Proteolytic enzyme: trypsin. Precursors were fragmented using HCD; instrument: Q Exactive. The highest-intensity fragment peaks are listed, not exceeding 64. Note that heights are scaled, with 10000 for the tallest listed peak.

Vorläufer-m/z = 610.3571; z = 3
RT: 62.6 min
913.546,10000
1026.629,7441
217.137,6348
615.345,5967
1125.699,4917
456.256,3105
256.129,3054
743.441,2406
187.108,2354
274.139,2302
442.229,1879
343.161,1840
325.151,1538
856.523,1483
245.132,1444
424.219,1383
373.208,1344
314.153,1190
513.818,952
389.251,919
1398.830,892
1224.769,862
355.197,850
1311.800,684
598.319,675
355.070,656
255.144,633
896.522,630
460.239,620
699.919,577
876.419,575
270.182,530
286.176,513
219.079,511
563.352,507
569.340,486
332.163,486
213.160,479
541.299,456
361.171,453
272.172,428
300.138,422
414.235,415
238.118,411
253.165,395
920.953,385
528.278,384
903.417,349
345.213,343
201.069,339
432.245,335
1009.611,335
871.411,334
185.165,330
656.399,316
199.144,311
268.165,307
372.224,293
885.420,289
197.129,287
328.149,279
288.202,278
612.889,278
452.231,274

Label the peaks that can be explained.
288.202 [y2] | 389.251 [y3] | 615.345 [y5] | 743.441 [y6] | 372.224 [y6²⁺] | 856.523 [y7] | 913.546 [y8] | 1026.629 [y9] | 513.818 [y9²⁺] | 1125.699 [y10] | 563.352 [y10²⁺] | 1224.769 [y11] | 612.889 [y11²⁺] | 1311.800 [y12] | 1398.830 [y13] | 699.919 [y13²⁺] | 245.132 [b2] | 332.163 [b3] | 598.319 [y5-NH3] | 896.522 [y8-NH3] | 1009.611 [y9-NH3] | 314.153 [b3-H2O] | 217.137 [a2] | 185.165 [int(VI-CO)] | 187.108 [int(SV)] | 199.144 [int(VV)] | 201.069 [int(MS-H2O)] | 213.160 [int(VI)] | 219.079 [int(MS)] | 256.129 [int(SVS-H2O)] | 268.165 [int(SVV-H2O)] | 270.182 [int(VIG)] | 274.139 [int(SVS)] | 286.176 [int(SVV)] | 328.149 [int(PET)] | 355.197 [int(KPE)] | 361.171 [int(SVSS)] | 373.208 [int(VSSV)]

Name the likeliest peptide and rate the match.
1. LMSVSSVVIGLKPETLR [99%]

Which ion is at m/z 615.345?
The peak at m/z 615.345 is y5: the last 5 residues (PETLR), charge 1+.